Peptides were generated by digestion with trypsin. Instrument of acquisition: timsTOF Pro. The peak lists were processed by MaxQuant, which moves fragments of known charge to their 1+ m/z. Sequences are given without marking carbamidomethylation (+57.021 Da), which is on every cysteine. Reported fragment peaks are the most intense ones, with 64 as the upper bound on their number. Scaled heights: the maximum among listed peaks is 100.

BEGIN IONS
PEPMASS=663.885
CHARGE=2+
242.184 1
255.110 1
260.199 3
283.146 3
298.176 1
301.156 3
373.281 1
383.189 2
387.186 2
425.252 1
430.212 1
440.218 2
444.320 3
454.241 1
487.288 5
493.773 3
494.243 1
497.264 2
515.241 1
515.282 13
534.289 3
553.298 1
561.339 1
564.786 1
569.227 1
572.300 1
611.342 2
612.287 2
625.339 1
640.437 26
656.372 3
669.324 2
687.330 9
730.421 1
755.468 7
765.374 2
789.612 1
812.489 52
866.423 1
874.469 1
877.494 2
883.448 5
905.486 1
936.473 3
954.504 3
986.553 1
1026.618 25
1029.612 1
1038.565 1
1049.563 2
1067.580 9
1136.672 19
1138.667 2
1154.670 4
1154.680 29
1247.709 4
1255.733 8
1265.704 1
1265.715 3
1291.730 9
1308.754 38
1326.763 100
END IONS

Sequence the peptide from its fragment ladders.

Charge 2+ and m/z 663.885 put the neutral mass of the precursor at 1325.755 Da.

From a start of water plus a proton (19.018), the y ions read from the C-terminal end:
y2 260.199: +241.181 = a gap that could be K + L/I
y3 373.281: +113.082 = L/I
y4 444.320: +71.039 = A
y6 640.437: +196.117 = a gap that could be P + V
y7 755.468: +115.031 = D
y8 812.489: +57.021 = G
y 1026.618: +214.129 = a gap that could be L/I + T
y 1154.680: +128.062 = Q
y 1255.733: +101.053 = T
Subtracting the last y ion from MH+: 71.03 = A

From a start of one proton (1.007), the b ions read from the N-terminal end:
b 301.156: +300.149 = a gap (residues unknown)
b 515.282: +214.126 = a gap that could be L/I + T
b 572.300: +57.018 = G
b 687.330: +115.030 = D
b 883.448: +196.118 = a gap that could be P + V
b 954.504: +71.056 = A
b 1067.580: +113.076 = L/I
Difference between MH+ less water and the last b ion: 241.17 = a gap that could be K + L/I

Sequence with mass gaps: ATQ[214.126 Da]GD[196.118 Da]AL[241.181 Da]. Each L may be isoleucine.

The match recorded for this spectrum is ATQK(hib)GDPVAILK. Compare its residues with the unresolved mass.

K(hib) weighs 214.132, for the gap of 214.126.
PV weighs 196.121, for the gap of 196.118.
LK weighs 241.179, for the gap of 241.181.
The whole peptide comes to 1325.755 Da, against 1325.755 measured.

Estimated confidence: 90%
Labelled peaks:
1326.76  parent
812.49  y8
1154.68  y10
640.44  y6
1026.62  y9
1136.67  y10-H2O
515.28  b4
687.33  b6
1067.58  b10
1255.73  y11
755.47  y7
487.29  a4
883.45  b8
534.29  b10(2+)
444.32  y4
301.16  b3
954.50  b9
936.47  b9-H2O
260.20  y2
497.26  b4-H2O
1049.56  b10-H2O
669.32  b6-H2O
387.19  internal K(hib)GD
572.30  b5
242.18  y2-H2O
373.28  y3
866.42  b8-NH3